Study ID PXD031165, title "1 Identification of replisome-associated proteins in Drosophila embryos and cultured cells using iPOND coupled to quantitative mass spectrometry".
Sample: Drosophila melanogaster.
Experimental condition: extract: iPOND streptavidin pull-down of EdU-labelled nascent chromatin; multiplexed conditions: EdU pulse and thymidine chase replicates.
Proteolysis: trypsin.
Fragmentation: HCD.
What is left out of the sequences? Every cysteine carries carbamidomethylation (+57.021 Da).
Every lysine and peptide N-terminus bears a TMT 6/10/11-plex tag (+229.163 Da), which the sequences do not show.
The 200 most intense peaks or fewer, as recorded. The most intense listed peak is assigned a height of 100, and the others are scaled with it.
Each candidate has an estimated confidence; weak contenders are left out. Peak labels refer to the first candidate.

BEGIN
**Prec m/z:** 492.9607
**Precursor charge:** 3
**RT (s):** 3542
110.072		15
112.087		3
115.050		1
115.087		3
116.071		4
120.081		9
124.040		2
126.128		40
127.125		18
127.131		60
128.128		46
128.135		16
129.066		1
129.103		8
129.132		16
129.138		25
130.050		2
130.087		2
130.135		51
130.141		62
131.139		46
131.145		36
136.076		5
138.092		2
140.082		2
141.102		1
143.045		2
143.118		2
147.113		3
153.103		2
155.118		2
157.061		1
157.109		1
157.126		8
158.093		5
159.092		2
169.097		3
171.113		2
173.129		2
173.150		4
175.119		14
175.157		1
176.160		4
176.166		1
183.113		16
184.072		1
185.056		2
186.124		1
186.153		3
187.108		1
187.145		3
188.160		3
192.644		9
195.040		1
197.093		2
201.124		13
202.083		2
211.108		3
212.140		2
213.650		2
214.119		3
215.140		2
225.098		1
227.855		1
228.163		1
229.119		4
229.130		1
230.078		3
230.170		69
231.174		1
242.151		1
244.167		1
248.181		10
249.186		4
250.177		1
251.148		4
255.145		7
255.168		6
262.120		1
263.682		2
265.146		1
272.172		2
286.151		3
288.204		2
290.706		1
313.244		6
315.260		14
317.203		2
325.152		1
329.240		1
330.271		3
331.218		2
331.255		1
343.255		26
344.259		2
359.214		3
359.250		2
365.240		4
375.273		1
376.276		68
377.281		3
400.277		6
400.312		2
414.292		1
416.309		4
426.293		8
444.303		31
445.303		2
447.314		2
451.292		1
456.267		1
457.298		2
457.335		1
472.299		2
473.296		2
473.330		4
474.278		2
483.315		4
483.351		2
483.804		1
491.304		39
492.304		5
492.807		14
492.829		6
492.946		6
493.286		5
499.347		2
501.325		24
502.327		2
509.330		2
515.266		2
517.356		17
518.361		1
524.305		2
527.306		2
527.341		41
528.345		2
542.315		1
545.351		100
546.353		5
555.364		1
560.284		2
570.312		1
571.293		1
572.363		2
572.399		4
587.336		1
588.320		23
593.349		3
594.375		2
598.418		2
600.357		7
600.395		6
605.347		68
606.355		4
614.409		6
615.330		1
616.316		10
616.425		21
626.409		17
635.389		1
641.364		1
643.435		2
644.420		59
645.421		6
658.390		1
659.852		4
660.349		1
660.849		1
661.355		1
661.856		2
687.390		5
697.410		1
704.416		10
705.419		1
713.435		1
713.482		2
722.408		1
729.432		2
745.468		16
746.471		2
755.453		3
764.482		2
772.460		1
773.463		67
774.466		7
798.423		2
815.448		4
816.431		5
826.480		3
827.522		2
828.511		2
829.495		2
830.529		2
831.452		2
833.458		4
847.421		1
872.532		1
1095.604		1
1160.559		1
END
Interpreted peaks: 126.128 -> tag reporter, 127.125 -> tag reporter, 127.131 -> tag reporter, 128.128 -> tag reporter, 128.135 -> tag reporter, 129.132 -> tag reporter, 129.138 -> tag reporter, 130.135 -> tag reporter, 130.141 -> tag reporter, 131.139 -> tag reporter, 131.145 -> tag reporter, 173.129 -> internal TV-CO, 183.113 -> internal TV-H2O, 186.124 -> internal VN-CO, 201.124 -> internal TV, 202.083 -> internal ND-CO, 211.108 -> internal VE-H2O, 214.119 -> internal VN, 229.119 -> internal VE, 230.078 -> internal ND, 230.170 -> cleaved tag, 231.174 -> cleaved tag M+1, 315.260 -> a(1), 343.255 -> b(1), 344.259 -> b(1) M+1, 359.250 -> y(1)-NH3, 376.276 -> y(1), 377.281 -> y(1) M+1, 416.309 -> a(2), 426.293 -> b(2)-H2O, 444.303 -> b(2), 445.303 -> b(2) M+1, 473.296 -> y(2)-H2O, 474.278 -> y(2)-NH3, 491.304 -> y(2), 492.304 -> y(2) M+1, 517.356 -> a(3), 518.361 -> a(3) M+1, 527.341 -> b(3)-H2O, 528.345 -> b(3)-H2O M+1, 545.351 -> b(3), 546.353 -> b(3) M+1, 587.336 -> y(3)-H2O, 588.320 -> y(3)-NH3, 605.347 -> y(3), 606.355 -> y(3) M+1, 616.425 -> a(4), 626.409 -> b(4)-H2O, 644.420 -> b(4), 645.421 -> b(4) M+1, 687.390 -> y(4)-NH3, 704.416 -> y(4), 705.419 -> y(4) M+1, 745.468 -> a(5), 746.471 -> a(5) M+1, 755.453 -> b(5)-H2O, 773.463 -> b(5), 774.466 -> b(5) M+1, 815.448 -> y(5)-H2O, 816.431 -> y(5)-NH3, 833.458 -> y(5), 872.532 -> b(6)
Peptide call: LTTVEVNDK
Confidence in the match: secure, 99%
Mods: only the fixed ones
Molecular formula: C59[13C]8H115N13[15N]2O21
Calculated mass: 1475.8601 Da
Precursor error: +0.1 ppm
Intensity explained: 75%
Bond coverage: 8 of 8
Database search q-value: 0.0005
From protein: Enoyl-CoA delta isomerase 1, mitochondrial (Dmel\CG4598, Q9VL68)
Species: Drosophila melanogaster
Observed mass: 1475.860 Da